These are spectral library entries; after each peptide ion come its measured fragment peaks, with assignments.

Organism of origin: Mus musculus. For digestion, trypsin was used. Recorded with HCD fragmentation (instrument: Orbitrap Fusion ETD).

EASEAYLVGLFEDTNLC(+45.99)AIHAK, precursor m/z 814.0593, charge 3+
120.0805[100] immonium F
129.1021[13] y1-H2O
136.0755[43] immonium Y
143.1175[12]
147.1129[13] y1
155.0814[25]
173.0919[45] a2
173.5666[21]
173.5855[46]
175.1189[15]
183.0766[22] b2-H2O
185.1647[20] int LV-CO
199.0714[27] int SE-H2O
201.0870[35] b2
209.1036[24] int HA
213.1597[19] int LV
215.1392[10]
217.0819[48] int SE
218.1497[14] y2
235.1081[15] int AY
249.1222[10] int FE-CO
249.1605[22] int YL-CO
270.1089[33] b3-H2O
270.1812[29] int LVG
277.1183[24] int FE
277.1543[25] int YL
288.1194[58] b3
318.1826[17] int GLF
348.1920[18] int AYL
355.2095[66] y3
364.1494[10] int EAY
381.1420[35]
392.1442[11] int FED
399.1512[33] b4-H2O
452.1788[23]
468.2965[20] y4
470.1899[55] b5-H2O
539.3291[21] y5
564.2703[12]
633.2533[29] b6-H2O
688.3309[55] y6
690.3254[14]
704.3267[14] y12^2
704.8264[14] y12^2 M+1
764.3530[11] b7
789.3797[18] y14^2
801.4150[31] y7
830.4164[10]
832.4477[20]
839.4149[10]
879.4787[10]
915.4502[24] y8
920.4435[11] b9
945.5350[15]
1016.5036[33] y9
1131.5315[51] y10
1159.6638[16]
1242.5803[18] y11-H2O
1244.5522[13]
1260.5775[60] y11
1272.7494[11]
1407.6442[53] y12
1520.7308[11] y13
1577.7461[40] y14
Conf.: 99%

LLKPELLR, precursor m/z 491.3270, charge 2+
120.0809[5]
129.1022[46]
136.0756[3]
141.1022[1]
147.1130[2]
158.0926[2] y1-NH3
173.5764[8]
175.1191[8] y1
183.1493[2]
187.1443[3]
199.1808[13] a2
215.1393[1]
219.1487[1]
227.1031[3] int PE
227.1757[3] b2
242.1869[5] int LK
271.1771[1] y2-NH3
288.2038[1] y2
314.1961[3] y5^2
340.1871[4] int PEL
369.7313[3] y6-NH3^2
378.2433[9] y6^2
384.2628[1] y3-NH3
386.7083[1]
401.2884[6] y3
453.2720[1] int PELL
520.3267[1]
526.2775[2]
527.2811[2]
530.3308[4] y4
609.3700[2] y5-H2O
610.3594[5] y5-NH3
625.3466[2]
626.3481[3]
627.3837[100] y5
635.3505[2]
738.4572[2] y6-NH3
755.4788[23] y6
772.4088[1]
868.5618[4] y7
Conf.: 99%